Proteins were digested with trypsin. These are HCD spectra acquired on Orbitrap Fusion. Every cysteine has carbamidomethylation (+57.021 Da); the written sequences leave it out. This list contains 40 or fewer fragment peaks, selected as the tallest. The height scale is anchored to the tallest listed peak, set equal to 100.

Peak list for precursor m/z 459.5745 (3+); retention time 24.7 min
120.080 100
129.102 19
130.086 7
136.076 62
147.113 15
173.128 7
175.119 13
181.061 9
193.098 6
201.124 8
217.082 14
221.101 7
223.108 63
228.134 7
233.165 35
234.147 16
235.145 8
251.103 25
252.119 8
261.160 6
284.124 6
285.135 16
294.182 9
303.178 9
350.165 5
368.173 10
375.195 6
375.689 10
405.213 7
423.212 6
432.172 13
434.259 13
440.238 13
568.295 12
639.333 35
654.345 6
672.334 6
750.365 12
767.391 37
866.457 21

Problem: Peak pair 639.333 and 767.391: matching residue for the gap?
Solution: Subtraction gives 128.058, which matches the residue mass of glutamine (Q) (128.059).

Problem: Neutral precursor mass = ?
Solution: The calculation (m/z − 1.00728) × 3 returns 1375.702 Da.

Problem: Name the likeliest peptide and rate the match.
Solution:
1. FLSYVQAQHQR	0.99

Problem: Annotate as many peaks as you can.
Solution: 120.080 is Imm-F, 136.076 is Imm-Y, 173.128 is internal LS-CO, 175.119 is y1, 201.124 is internal LS, 223.108 is internal SY-CO, 228.134 is internal VQ, 233.165 is a2, 251.103 is internal SY, 261.160 is b2, 303.178 is y2, 375.689 is y6-NH3^2, 423.212 is y3-NH3, 440.238 is y3, 568.295 is y4, 639.333 is y5, 750.365 is y6-NH3, 767.391 is y6, 866.457 is y7